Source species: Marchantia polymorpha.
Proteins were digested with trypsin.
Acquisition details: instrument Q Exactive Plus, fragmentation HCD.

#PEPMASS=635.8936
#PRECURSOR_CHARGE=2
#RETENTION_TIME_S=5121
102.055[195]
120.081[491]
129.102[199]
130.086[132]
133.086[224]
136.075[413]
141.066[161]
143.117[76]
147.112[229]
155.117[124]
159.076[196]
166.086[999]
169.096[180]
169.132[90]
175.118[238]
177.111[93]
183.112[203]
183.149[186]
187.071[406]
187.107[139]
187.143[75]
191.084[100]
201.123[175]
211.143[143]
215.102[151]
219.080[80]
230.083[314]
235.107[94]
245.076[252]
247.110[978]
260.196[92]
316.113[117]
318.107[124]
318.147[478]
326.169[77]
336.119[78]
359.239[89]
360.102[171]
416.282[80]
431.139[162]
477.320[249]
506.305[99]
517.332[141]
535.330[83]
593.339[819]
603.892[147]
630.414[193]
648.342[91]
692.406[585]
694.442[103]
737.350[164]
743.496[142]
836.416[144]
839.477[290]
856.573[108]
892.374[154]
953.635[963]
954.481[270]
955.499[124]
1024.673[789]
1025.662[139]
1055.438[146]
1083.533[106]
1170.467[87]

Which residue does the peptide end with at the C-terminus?
Lysine [K].

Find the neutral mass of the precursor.
The m/z less the proton mass (1.00728), all multiplied by 2, is 1269.773 Da.

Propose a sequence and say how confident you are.
VM[Oxidation]APLILTGVIK
How sure: near certain

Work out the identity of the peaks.
129.10 [y1-H2O+], 130.09 [y1-NH3+], 147.11 [y1+], 183.11 [b2-CH4SO+], 247.11 [b2+], 260.20 [y2+], 318.15 [b3+], 416.28 [y4+], 477.32 [y9++], 517.33 [y5+], 603.89 [precursor-CH4SO++], 630.41 [y6+], 743.50 [y7+], 953.64 [y9+], 1024.67 [y10+]

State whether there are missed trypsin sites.
Zero missed sites.

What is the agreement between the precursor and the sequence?
Expected m/z 635.8938; deviation -0.3 ppm.

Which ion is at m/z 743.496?
m/z 743.496 corresponds to y7+, i.e. the last 7 residues (ILTGVIK), charge 1+.